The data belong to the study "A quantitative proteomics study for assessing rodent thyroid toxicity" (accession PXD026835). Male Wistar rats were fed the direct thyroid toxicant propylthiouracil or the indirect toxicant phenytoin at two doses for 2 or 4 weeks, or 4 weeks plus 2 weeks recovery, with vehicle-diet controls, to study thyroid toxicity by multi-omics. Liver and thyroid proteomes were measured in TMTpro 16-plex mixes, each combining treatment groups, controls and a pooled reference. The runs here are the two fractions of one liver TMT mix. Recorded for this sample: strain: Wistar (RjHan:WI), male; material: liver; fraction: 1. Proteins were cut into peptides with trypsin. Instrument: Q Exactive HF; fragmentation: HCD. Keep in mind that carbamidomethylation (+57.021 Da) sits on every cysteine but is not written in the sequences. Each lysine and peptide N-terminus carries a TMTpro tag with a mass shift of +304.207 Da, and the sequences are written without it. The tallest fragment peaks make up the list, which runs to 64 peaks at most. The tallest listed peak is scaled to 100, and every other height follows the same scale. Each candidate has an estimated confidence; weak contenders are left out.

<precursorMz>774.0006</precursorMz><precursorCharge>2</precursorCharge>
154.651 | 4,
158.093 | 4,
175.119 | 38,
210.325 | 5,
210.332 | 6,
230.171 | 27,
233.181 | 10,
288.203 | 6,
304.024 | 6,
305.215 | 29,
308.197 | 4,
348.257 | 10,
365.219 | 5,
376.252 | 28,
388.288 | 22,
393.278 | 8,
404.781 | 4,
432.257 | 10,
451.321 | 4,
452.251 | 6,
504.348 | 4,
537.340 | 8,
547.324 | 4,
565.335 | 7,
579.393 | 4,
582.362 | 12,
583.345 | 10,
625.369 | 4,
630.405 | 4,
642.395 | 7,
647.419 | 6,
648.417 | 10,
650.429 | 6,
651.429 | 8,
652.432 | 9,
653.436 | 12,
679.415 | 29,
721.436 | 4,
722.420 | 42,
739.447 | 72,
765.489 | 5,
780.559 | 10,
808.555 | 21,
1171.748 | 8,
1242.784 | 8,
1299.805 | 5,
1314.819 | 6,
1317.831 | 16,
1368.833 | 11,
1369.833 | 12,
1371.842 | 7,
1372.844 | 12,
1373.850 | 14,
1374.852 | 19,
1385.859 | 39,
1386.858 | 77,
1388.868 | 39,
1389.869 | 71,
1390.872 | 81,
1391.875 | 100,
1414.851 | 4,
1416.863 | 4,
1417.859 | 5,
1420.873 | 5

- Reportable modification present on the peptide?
  No reportable modification.

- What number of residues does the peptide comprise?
  9 residues.

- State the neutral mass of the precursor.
  1545.987 Da, from (m/z − 1.00728) × 2.

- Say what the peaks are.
  175.119: y1 +R
288.203: y2 +L
432.257: y4 +GS
642.395: y6 +PL
739.447: y7 +P
1171.748: y8 +K
376.252: b1 +A
808.555: b2 +K
630.405: b7++
158.093: y1-NH3
625.369: y6-NH3
721.436: y7-H2O
722.420: y7-NH3
348.257: a1
780.559: a2
765.489: precursor-NH3++
308.197: internal PPL
365.219: internal PPLG
452.251: internal PPLGS
565.335: internal PPLGSL
305.215: whole tag

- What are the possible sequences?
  {"AKPPLGSLR": 0.99}

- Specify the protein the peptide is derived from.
  Liver carboxylesterase B-1 (Q63010), residues 56 to 64; the same sequence is also encoded elsewhere (other genes: 11).

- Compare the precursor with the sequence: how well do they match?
  The error is +0.9 ppm relative to the theoretical m/z of 773.9999.